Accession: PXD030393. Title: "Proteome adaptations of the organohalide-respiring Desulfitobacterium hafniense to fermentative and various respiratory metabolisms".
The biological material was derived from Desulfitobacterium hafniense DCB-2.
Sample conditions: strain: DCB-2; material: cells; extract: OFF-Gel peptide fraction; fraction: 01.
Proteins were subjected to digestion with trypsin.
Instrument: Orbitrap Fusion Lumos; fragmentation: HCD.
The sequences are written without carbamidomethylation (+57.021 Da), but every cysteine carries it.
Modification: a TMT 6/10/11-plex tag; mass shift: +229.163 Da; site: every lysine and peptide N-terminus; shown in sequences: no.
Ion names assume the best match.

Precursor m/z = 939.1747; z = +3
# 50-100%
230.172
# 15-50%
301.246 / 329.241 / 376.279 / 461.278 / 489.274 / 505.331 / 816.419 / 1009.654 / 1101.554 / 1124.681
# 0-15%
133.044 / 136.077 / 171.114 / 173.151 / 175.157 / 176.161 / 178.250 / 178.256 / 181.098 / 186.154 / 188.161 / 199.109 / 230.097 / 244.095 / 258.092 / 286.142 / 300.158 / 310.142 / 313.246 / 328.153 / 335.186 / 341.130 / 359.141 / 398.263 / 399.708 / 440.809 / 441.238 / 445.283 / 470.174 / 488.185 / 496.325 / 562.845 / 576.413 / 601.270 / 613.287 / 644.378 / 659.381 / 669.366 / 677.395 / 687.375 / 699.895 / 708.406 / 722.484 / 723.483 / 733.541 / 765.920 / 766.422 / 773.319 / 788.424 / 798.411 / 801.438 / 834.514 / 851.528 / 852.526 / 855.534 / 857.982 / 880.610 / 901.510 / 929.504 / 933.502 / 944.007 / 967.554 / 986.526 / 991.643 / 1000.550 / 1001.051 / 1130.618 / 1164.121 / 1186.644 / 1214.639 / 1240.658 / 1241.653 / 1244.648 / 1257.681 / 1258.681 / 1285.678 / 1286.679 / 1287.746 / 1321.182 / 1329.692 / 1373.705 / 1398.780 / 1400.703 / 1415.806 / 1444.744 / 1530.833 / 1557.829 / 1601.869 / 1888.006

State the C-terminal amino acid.
Lysine, symbol K.

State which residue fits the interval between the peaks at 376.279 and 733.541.
The separation is 357.262, consistent with lysine (K) with a TMT 6/10/11-plex tag at residue mass 357.258.

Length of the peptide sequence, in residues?
The peptide is 18 residues long.

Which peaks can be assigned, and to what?
376.28 y1+, 733.54 y2+, 880.61 y3+, 440.81 y3++, 1009.65 y4+, 505.33 y4++, 1124.68 y5+, 562.85 y5++, 1287.75 y6+, 644.38 y6++, 1415.81 y7+, 708.41 y7++, 1530.83 y8+, 765.92 y8++, 1601.87 y9+, 801.44 y9++, 857.98 y10++, 944.01 y12++, 1000.55 y13++, 1164.12 y16++, 329.24 b1+, 489.27 b2+, 687.38 b4+, 816.42 b5+, 929.50 b6+, 986.53 b7+, 1101.55 b8+, 1214.64 b9+, 1285.68 b10+, 1400.70 b11+, 991.64 y4-H2O+, 496.33 y4-H2O++, 1398.78 y7-NH3+, 699.90 y7-NH3++, 669.37 b4-H2O+, 798.41 b5-H2O+, 301.25 a1+, 461.28 a2+, 659.38 a4+, 788.42 a5+, 901.51 a6+, 1186.64 a9+, 1257.68 a10+, 933.50 p-NH3+++, 171.11 internal LG, 181.10 internal PT-H2O, 199.11 internal PT, 230.10 internal CP-CO, 244.10 internal DQ, 258.09 internal CP, 286.14 internal LGD, 300.16 internal ELG, 310.14 internal PTE-H2O, 328.15 internal PTE, 341.13 internal CPT-H2O, 359.14 internal CPT, 441.24 internal PTEL, 488.19 internal CPTE, 613.29 internal PTELGD, 133.04 imm(C(cam)), 136.08 imm(Y), 230.17 whole tag, 766.42 y8++ isotope, 1001.05 y13++ isotope, 1286.68 b10+ isotope

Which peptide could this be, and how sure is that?
VCPTELGDLADQYDEFKK
Confidence: 0.99

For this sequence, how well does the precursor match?
With a calculated m/z of 939.1646, the error comes to +10.8 ppm.